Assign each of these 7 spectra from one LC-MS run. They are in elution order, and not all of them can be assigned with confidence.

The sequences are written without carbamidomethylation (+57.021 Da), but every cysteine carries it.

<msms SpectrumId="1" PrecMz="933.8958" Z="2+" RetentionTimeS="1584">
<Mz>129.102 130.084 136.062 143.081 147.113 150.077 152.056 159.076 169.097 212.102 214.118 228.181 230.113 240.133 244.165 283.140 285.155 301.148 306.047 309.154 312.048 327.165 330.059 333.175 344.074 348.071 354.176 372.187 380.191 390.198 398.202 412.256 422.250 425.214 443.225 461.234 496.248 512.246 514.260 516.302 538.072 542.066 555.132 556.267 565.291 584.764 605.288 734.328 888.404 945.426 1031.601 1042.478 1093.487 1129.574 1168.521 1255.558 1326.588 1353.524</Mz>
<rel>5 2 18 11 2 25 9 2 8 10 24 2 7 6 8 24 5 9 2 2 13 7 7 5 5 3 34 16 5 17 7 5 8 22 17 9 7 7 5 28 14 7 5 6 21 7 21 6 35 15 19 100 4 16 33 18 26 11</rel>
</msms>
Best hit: AAAASAASGS[Phospho]PGPGEGSAGGEK
Conf.: 0.98
Molecular formula: C71H116N23O34P
Source protein: Transcription intermediary factor 1-beta (TRIM28, Q13263)
Position in protein: 10-31
Peak annotations: y1-18 = 129.102, y1-17 = 130.084, b2 = 143.081, y1 = 147.113, internal AS = 159.076, internal GPG = 212.102, b3 = 214.118, internal AAS = 230.113, b4 = 285.155, internal AAAS = 301.148, internal PGPG = 309.154, y3 = 333.175, b5-18 = 354.176, b5 = 372.187, y4 = 390.198, b6-18 = 425.214, b6 = 443.225, y5 = 461.234, b7-18 = 496.248, b7 = 514.260, y14-98^2+ = 584.764, y7 = 605.288, y8 = 734.328, y10 = 888.404, y11 = 945.426, y12 = 1042.478, y14-98 = 1168.521, y15-98 = 1255.558, y16-98 = 1326.588, y15 = 1353.524

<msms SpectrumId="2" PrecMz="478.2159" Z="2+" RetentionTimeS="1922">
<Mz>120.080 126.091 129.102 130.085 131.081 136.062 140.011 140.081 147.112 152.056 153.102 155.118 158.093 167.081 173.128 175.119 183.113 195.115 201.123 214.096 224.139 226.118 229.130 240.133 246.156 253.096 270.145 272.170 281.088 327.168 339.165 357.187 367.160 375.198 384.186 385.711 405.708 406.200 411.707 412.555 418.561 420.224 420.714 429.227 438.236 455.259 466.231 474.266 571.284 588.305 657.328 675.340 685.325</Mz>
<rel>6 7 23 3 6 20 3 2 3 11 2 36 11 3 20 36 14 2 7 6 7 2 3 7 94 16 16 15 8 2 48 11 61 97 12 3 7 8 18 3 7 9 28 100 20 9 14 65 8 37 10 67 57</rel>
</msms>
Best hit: S[Phospho]LSNVEAR
Conf.: 0.99
Molecular formula: C35H63N12O17P
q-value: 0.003
Source protein: Cytosolic phospholipase A2 (PLA2G4A, P47712)
Position in protein: 729-736
Peak annotations: a1 = 140.011, y1-17 = 158.093, internal LS-28 = 173.128, y1 = 175.119, b2-98 = 183.113, internal LS = 201.123, y2-17 = 229.130, y2 = 246.156, a2 = 253.096, b3-98 = 270.145, b2 = 281.088, y3-18 = 357.187, y3 = 375.198, b4-98 = 384.186, y7-18^2+ = 385.711, precursor-98^2+ = 429.227, y4 = 474.266, y5-17 = 571.284, y5 = 588.305, y6-18 = 657.328, y6 = 675.340

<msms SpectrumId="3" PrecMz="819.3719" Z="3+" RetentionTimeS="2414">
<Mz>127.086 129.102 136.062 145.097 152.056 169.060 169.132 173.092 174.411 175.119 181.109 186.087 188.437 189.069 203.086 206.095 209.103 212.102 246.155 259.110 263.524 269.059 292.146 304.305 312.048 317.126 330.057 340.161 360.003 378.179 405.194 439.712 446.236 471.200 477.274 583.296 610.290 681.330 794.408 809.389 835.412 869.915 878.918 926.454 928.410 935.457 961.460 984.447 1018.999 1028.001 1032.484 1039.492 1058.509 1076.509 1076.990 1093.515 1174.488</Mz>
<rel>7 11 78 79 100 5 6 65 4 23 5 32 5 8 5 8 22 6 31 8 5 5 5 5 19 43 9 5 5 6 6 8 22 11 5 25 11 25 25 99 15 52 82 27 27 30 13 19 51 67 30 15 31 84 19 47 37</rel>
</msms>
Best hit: TAMGQLSSQGLHAPTS[Phospho]PEHAEAR
Conf.: 0.95
Molecular formula: C98H159N32O38PS
Source protein: Integrator complex assembly factor BRAT1 (BRAT1, Q6PJG6)
Position in protein: 567-589
Peak annotations: a2 = 145.097, b2 = 173.092, y1 = 175.119, internal HA-28 = 181.109, internal GQ = 186.087, internal MG = 189.069, internal AM = 203.086, internal HA = 209.103, y2 = 246.155, y5^2+ = 292.146, internal MGQ = 317.126, y7^2+ = 405.194, y8-98^2+ = 439.712, y4 = 446.236, b5-18 = 471.200, y5 = 583.296, b14-18^2+ = 681.330, y7 = 809.389, y16-98^2+ = 835.412, y17-98^2+ = 878.918, b18-18^2+ = 928.410, y18-98^2+ = 935.457, y18^2+ = 984.447, y20-98^2+ = 1028.001, y10-98 = 1076.509, y20^2+ = 1076.990, y21-98^2+ = 1093.515, y10 = 1174.488

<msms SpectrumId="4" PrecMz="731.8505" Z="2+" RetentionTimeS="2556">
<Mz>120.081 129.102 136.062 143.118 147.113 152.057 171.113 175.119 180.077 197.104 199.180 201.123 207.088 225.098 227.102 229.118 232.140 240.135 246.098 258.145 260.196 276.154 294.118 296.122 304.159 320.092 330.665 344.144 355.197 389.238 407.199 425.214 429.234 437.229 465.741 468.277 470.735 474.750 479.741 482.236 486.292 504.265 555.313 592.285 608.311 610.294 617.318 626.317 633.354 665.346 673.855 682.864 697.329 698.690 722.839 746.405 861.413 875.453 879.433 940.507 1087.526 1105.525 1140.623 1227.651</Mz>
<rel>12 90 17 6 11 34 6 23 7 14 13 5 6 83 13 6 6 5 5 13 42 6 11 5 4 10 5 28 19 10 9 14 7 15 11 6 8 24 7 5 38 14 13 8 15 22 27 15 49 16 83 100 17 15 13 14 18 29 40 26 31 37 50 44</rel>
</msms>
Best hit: HSSLGQSLS[Phospho]PEKI
Conf.: 0.98
Molecular formula: C59H100N17O24P
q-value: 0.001
Source protein: Retroelement silencing factor 1 (RESF1, Q9HCM1)
Position in protein: 1350-1362
Peak annotations: internal LG-28 = 143.118, internal LG = 171.113, a2 = 197.104, internal SL = 201.123, b2-18 = 207.088, b2 = 225.098, internal PE = 227.102, internal EK-18 = 240.135, internal EK = 258.145, y2 = 260.196, b3-18 = 294.118, internal PEK = 355.197, y3 = 389.238, b4-18 = 407.199, b4 = 425.214, y4-18 = 468.277, b5 = 482.236, y4 = 486.292, y5-98 = 555.313, b6-18 = 592.285, b6 = 610.294, b12-98^2+ = 617.318, precursor-98^2+ = 682.864, b7 = 697.329, precursor-18^2+ = 722.839, b9-98 = 879.433, y9-98 = 940.507, b11-98 = 1105.525, y11-98 = 1140.623, y12-98 = 1227.651

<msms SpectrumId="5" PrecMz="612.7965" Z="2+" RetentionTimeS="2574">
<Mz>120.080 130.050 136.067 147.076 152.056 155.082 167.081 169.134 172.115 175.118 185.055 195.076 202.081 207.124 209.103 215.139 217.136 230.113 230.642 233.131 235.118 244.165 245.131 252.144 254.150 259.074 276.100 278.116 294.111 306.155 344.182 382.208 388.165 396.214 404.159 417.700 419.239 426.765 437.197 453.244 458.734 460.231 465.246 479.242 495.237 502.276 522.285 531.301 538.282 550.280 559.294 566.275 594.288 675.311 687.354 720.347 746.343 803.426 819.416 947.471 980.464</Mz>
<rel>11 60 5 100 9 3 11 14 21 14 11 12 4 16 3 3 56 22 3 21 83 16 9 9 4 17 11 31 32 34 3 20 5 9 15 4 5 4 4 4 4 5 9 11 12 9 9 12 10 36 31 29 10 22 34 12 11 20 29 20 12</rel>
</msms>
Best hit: MLPHAP[Oxidation]GVQMQ
Conf.: 0.90
Runners-up: MLPHAPGVQM[Oxidation]Q [0.10]
Molecular formula: C52H85N15O15S2
Peak annotations (first sequence): y1-17 = 130.050, y1 = 147.076, a2 = 217.136, b2 = 245.131, y2 = 278.116, internal PHA = 306.155, y3-18 = 388.165, internal LPHA = 419.239, b4 = 479.242, a5 = 522.285, b5 = 550.280, y6 = 675.311, b7 = 720.347, y7 = 746.343, b8 = 819.416, b9 = 947.471, y9 = 980.464

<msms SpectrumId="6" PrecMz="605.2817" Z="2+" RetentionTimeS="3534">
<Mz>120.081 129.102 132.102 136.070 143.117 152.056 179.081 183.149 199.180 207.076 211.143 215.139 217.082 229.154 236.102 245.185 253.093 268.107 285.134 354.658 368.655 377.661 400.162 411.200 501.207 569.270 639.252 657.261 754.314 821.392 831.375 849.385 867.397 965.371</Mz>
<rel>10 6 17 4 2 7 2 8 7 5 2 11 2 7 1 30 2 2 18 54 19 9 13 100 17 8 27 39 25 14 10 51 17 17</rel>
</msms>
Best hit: FHDTSS[Phospho]PLLI
Conf.: 0.70
Runners-up: FHDTS[Phospho]SPLLI [0.25]
Source protein: Epidermal growth factor receptor substrate 15 (EPS15, P42566)
Position in protein: 103-112
Peak annotations (first sequence): imm F = 120.081, y1 = 132.102, y2 = 245.185, b2 = 285.134, b7-98^2+ = 377.661, b3 = 400.162, b4 = 501.207, b6-98 = 657.261, b7-98 = 754.314, b8-98 = 867.397, b8 = 965.371

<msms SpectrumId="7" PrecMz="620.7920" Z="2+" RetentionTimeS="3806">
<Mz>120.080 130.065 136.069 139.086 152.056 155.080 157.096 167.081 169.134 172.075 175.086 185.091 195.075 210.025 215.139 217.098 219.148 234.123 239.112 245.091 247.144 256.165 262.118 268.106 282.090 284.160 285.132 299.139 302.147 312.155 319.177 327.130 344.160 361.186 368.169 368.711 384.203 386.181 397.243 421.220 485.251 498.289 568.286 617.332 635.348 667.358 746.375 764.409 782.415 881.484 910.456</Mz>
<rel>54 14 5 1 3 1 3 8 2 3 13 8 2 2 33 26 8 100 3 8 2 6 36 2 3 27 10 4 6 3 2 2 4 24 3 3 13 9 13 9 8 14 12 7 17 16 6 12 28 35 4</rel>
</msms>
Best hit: NFVFHTLS[Phospho]PV
Conf.: 0.99
Molecular formula: C56H82N13O17P
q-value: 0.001
Source protein: Claspin (CLSPN, Q9HAW4)
Position in protein: 1282-1291
Peak annotations: imm F = 120.080, y2 = 215.139, internal FV-28 = 219.148, a2 = 234.123, internal HT = 239.112, b2-17 = 245.091, internal FV = 247.144, b2 = 262.118, y3-98 = 284.160, internal FH = 285.132, b3-17 = 344.160, b3 = 361.186, internal FHT-18 = 368.169, internal VFH = 384.203, internal FHT = 386.181, y4-98 = 397.243, b7-18^2+ = 421.220, internal VFHT = 485.251, y5-98 = 498.289, y6-98 = 635.348, b6 = 746.375, y7-98 = 782.415, y8-98 = 881.484

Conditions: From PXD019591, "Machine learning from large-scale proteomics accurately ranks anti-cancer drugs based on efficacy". The sample was taken from Homo sapiens. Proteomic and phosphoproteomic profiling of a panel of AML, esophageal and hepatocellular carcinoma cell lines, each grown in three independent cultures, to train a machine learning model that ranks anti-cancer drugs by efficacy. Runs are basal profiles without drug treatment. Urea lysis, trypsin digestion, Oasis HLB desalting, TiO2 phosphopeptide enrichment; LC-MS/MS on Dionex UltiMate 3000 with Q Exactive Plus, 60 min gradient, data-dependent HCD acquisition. Conditions of this sample: material: cancer cell line. Protein digestion was performed with trypsin. Instrument used: Q Exactive Plus.